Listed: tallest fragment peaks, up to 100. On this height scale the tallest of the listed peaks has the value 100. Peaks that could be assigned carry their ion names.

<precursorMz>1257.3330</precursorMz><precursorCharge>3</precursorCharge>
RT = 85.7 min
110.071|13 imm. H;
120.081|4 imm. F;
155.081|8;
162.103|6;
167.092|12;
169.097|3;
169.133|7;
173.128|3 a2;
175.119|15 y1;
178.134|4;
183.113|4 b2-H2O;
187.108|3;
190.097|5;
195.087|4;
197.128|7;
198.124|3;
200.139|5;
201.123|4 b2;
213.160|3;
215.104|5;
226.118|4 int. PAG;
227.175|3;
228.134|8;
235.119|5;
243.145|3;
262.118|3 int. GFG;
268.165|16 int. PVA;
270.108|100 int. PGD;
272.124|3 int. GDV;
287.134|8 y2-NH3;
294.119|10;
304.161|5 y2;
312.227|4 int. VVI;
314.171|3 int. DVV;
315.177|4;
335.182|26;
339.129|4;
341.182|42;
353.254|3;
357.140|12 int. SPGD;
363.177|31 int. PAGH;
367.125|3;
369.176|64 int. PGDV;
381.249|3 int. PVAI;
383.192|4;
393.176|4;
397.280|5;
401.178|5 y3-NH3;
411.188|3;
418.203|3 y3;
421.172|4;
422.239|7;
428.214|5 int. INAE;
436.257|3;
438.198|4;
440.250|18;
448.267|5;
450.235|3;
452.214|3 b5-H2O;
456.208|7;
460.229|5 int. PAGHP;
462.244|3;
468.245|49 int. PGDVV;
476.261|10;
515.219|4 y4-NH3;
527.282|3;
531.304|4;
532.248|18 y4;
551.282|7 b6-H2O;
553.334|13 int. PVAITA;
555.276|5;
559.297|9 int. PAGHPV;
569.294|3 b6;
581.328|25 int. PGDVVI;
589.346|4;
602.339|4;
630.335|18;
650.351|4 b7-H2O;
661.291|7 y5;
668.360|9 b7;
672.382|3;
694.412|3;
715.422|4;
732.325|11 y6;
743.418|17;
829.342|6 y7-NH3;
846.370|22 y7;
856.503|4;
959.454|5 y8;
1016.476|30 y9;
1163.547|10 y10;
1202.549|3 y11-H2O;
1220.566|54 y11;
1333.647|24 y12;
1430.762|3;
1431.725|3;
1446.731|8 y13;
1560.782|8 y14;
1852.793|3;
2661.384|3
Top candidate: LSPGDVVIIPAGHPVAITASSNLNLLGFGINAENNER (very likely, 90%)
PTMs: none
Molecular formula: C166H269N47O53
Calculated mass: 3768.9799 Da
Mass error: -0.7 ppm
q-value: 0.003
Organism: Pisum sativum
Neutral mass: 3768.977 Da

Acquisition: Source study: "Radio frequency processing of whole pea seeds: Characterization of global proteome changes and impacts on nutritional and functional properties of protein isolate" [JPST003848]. Species: Lathyrus oleraceus subsp. oleraceus. Conditions of this sample: material: seed protein isolate. The protein sample was treated with trypsin for digestion. Source instrument: Q Exactive.